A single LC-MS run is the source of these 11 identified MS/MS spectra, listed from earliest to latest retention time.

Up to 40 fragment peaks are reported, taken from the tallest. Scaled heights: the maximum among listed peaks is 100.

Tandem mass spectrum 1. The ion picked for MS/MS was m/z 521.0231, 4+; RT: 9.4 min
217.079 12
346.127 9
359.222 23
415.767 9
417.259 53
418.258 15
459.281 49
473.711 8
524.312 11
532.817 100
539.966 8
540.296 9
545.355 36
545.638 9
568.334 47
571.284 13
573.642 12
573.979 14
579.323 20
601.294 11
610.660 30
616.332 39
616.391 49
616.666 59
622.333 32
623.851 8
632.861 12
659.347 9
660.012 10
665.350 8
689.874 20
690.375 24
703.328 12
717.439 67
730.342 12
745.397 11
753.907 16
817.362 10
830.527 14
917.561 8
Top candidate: SEETKQNEAFSLTAKGKGR
Reliability: 99%
Other contenders: -
Monoisotopic mass: 2080.0549 Da
Assignments:
532.817  y10++
717.439  y7+
417.259  y4+
459.281  y9++
616.391  y6+
568.334  y11++
545.355  y5+
622.333  y17+++
690.375  y13++ isotope
359.222  y7++
579.323  y16+++
689.874  y13++
753.907  y14++
830.527  y8+
632.861  y12++
217.079  b2+
703.328  b6+
745.397  y14-NH3++
817.362  b7+
415.767  y8++
346.127  b3+
545.638  y15+++
665.350  y18+++
917.561  y9+
473.711  b8++
623.851  y12-H2O++

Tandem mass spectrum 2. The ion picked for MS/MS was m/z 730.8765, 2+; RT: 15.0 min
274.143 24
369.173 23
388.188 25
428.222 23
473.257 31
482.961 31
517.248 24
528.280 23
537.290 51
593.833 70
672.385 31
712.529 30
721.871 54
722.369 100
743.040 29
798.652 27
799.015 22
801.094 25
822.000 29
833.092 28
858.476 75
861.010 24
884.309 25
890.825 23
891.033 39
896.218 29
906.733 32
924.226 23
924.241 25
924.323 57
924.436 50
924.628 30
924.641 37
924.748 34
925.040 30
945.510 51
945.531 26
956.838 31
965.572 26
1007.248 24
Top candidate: [-17.0265]-QYLQSGSVRKGPTG
Reliability: 90%
Other contenders: -
Monoisotopic mass: 1459.7419 Da
Assignments:
722.369  parent-NH3++
858.476  y9+
593.833  y12++
721.871  parent-H2O++
537.290  y11++
945.510  y10+
473.257  y10++
388.188  b3+
274.143  y3+
528.280  y11-H2O++

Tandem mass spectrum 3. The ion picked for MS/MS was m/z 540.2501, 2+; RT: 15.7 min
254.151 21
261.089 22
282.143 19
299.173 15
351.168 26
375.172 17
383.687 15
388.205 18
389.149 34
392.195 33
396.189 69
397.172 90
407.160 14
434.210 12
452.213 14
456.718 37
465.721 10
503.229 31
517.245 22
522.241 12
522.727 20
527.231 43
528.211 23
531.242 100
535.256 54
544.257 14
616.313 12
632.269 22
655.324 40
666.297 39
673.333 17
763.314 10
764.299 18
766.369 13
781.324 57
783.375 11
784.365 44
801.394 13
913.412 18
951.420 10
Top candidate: QGIDMKQEM
Reliability: 99%
Other contenders: -
Monoisotopic mass: 1078.4787 Da
Assignments:
531.242  parent-H2O++
397.172  b4-NH3+
396.189  b4-H2O+
781.324  y6+
535.256  y4+
784.365  b7-NH3+
527.231  b5-H2O+
655.324  b6-H2O+
666.297  y5+
456.718  b8-H2O++
389.149  y3-H2O+
392.195  b7-H2O++
503.229  int(DMKQ)
528.211  b5-NH3+
517.245  y4-H2O+
261.089  y2-H2O+
282.143  b3-NH3+
913.412  b8-NH3+
388.205  int(MKQ)
764.299  y6-NH3+
673.333  b6+
375.172  int(DMK)
299.173  b3+
407.160  y3+
801.394  b7+
763.314  y6-H2O+
465.721  b8++
951.420  y8+

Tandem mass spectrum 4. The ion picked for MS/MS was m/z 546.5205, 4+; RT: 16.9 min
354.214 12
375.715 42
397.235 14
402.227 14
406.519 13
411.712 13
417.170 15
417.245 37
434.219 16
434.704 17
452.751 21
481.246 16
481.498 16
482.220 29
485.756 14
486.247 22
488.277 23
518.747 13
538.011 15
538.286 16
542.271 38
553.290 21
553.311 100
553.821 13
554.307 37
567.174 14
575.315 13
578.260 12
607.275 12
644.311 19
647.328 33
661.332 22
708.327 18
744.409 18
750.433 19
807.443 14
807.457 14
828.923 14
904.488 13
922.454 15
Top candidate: QDPWGHETKEAPGPVHLRE
Reliability: 90%
Other contenders: -
Monoisotopic mass: 2182.0556 Da
Assignments:
375.715  y6++
417.245  y3+
554.307  y4+
647.328  y17+++
452.751  y8++
807.443  y7+
828.923  y15++
904.488  y8+

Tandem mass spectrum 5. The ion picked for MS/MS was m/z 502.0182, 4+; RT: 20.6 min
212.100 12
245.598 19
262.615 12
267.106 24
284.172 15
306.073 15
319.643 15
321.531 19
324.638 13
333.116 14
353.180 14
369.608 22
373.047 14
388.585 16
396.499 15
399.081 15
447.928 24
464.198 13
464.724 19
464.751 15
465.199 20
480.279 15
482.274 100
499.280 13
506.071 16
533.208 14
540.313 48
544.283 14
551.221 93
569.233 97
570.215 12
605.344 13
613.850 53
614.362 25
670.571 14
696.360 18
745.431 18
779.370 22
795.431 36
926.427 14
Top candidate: EHSQSPLFVGKVVDPTHK
Reliability: 90%
Other contenders: -
Monoisotopic mass: 2004.0429 Da
Assignments:
482.274  y4+
569.233  b5+
551.221  b5-H2O+
613.850  y11++
540.313  y10++
795.431  y7+
267.106  b2+
779.370  b7+
696.360  y6+
284.172  y2+
926.427  b8+
324.638  b6-H2O++
464.198  b4-H2O+
605.344  y11-NH3++

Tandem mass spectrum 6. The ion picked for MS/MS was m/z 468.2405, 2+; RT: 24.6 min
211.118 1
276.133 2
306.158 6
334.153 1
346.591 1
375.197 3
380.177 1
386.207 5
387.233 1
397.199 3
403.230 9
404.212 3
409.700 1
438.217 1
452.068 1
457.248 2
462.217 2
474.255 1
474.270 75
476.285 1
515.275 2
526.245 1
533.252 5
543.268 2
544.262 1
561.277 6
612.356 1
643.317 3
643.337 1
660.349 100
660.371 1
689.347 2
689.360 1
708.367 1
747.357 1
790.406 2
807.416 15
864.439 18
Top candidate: AGFWAREV
Reliability: 99%
Other contenders: -
Monoisotopic mass: 934.4661 Da
Assignments:
660.349  y5+
474.270  y4+
864.439  y7+
807.416  y6+
403.230  y3+
306.158  int(FW-CO)
533.252  b5+
386.207  y3-NH3+
643.317  y5-NH3+
404.212  y6++
462.217  b4+
276.133  b3+
543.268  int(WARE)
689.347  b6+
457.248  y4-NH3+
409.700  b7++
334.153  int(FW)

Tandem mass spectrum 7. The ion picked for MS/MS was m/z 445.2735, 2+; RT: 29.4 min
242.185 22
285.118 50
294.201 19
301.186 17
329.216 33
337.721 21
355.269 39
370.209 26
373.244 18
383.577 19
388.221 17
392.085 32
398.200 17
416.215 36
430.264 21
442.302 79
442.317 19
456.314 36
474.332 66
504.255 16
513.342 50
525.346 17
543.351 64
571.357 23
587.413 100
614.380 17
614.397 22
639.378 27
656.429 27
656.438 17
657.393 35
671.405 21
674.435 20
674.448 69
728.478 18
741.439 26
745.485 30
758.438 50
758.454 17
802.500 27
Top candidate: SGASLKLTL
Reliability: 99%
Other contenders: -
Monoisotopic mass: 888.5280 Da
Assignments:
587.413  y5+
442.302  int(SLKL)
674.448  y6+
474.332  y4+
758.438  b8+
285.118  b4-H2O+
355.269  int(LKL)
416.215  b5+
456.314  y4-H2O+
657.393  b7+
329.216  y6-NH3++
745.485  y7+
639.378  b7-H2O+
802.500  y8+
242.185  int(LK)
337.721  y6++
373.244  y7++
388.221  a5+
398.200  b5-H2O+
656.438  y6-H2O+

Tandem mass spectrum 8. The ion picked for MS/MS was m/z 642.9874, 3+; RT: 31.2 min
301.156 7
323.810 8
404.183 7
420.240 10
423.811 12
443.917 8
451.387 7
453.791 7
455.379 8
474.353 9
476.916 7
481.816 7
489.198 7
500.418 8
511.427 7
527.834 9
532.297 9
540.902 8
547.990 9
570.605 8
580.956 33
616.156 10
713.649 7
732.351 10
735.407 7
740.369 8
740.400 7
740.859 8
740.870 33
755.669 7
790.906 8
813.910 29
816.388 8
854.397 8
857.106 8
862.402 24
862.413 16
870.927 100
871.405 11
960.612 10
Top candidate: SVNFAESEEAKKVINDF
Reliability: 90%
Other contenders: -
Monoisotopic mass: 1925.9371 Da
Assignments:
870.927  y15++
580.956  y15+++
813.910  y14++
862.413  y15-NH3++
532.297  y9++
740.369  y13++
301.156  b3+
735.407  y6+

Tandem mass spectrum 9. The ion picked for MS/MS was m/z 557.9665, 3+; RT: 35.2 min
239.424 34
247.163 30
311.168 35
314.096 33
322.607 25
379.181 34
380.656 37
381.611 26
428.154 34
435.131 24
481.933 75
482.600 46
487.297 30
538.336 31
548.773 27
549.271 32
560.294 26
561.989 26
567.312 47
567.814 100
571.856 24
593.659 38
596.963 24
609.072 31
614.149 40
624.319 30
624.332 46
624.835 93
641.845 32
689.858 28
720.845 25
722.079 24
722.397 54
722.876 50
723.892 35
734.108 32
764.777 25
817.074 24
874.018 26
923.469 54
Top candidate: DIPVNPLCIYRSPGK
Reliability: 90%
Other contenders: -
Monoisotopic mass: 1670.8814 Da
Assignments:
481.933  y13+++
722.397  y13++
923.469  y8+
567.312  y10++
624.332  y11++

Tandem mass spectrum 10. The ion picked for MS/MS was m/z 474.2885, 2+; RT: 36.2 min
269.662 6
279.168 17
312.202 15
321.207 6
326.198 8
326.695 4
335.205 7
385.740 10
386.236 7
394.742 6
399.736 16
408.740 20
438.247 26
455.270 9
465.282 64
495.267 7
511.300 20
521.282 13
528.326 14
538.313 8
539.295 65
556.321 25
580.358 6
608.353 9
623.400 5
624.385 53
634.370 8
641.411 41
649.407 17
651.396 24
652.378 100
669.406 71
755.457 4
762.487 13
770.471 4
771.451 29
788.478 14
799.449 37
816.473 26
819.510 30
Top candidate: QGLRTLFL
Reliability: 99%
Other contenders: -
Monoisotopic mass: 946.5600 Da
Assignments:
652.378  b6-NH3+
669.406  b6+
539.295  b5-NH3+
465.282  parent-H2O++
641.411  a6+
799.449  b7-NH3+
819.510  y7+
438.247  b4-NH3+
816.473  b7+
556.321  b5+
651.396  b6-H2O+
408.740  b7++
279.168  y2+
649.407  y5+
399.736  b7-H2O++
528.326  a5+
788.478  a7+
762.487  y6+
455.270  b4+
326.198  b6-H2O++
538.313  b5-H2O+
335.205  b6++
269.662  b5-H2O++
326.695  b6-NH3++

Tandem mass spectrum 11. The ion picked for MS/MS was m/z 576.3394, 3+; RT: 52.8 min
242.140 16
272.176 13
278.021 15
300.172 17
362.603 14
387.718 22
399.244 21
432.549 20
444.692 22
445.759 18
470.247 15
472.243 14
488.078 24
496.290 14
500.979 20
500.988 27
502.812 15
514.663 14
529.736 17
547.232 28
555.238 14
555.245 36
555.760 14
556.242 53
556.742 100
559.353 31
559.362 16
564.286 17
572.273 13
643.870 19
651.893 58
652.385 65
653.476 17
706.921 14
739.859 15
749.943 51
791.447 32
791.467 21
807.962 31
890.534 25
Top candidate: LDPVWLLVAFGRGGVK
Reliability: 90%
Other contenders: -
Monoisotopic mass: 1725.9930 Da
Assignments:
651.893  y12++
749.943  y14++
791.447  y8+
890.534  y9+
387.718  y8-NH3++
445.759  y9++
496.290  int(PVWL)

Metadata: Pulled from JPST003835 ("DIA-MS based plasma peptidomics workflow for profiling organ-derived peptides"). The sample comes from Mus musculus. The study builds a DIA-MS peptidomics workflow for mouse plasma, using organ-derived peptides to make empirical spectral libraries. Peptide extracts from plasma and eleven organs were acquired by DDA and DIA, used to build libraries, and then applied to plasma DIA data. The sample: material: plasma; extract: endogenous peptide extract. Sample preparation did not include digestion with a protease. MS used: timsTOF HT.